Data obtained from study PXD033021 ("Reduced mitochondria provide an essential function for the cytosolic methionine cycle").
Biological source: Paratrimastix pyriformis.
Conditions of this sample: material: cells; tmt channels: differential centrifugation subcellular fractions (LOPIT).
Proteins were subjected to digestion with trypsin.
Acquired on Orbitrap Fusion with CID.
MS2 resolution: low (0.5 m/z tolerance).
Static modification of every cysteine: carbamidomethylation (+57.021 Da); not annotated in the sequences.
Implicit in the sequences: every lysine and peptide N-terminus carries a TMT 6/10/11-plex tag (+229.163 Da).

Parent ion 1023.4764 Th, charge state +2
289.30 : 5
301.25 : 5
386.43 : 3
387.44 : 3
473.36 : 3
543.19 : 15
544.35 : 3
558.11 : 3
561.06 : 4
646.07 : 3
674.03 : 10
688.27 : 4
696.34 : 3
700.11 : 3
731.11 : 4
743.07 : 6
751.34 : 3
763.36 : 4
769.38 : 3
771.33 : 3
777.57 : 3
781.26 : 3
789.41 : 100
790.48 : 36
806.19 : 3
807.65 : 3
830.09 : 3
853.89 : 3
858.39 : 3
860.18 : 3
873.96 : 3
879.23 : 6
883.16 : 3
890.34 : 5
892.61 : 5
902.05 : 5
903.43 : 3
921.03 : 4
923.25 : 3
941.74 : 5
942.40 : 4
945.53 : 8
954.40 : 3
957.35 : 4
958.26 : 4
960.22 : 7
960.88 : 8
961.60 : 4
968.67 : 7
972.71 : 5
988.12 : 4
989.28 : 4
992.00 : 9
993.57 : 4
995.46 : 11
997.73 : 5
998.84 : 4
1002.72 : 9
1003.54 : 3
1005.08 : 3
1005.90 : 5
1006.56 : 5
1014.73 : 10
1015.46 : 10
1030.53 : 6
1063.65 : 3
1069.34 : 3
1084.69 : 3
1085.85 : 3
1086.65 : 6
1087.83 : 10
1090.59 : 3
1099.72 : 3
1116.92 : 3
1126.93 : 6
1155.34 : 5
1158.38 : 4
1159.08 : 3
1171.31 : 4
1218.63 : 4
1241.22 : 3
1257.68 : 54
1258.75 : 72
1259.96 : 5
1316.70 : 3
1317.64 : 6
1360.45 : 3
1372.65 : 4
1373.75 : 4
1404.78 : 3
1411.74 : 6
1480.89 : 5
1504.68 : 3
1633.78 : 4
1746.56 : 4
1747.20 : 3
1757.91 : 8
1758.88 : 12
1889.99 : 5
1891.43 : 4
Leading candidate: not identified
Observed mass: 2044.938 Da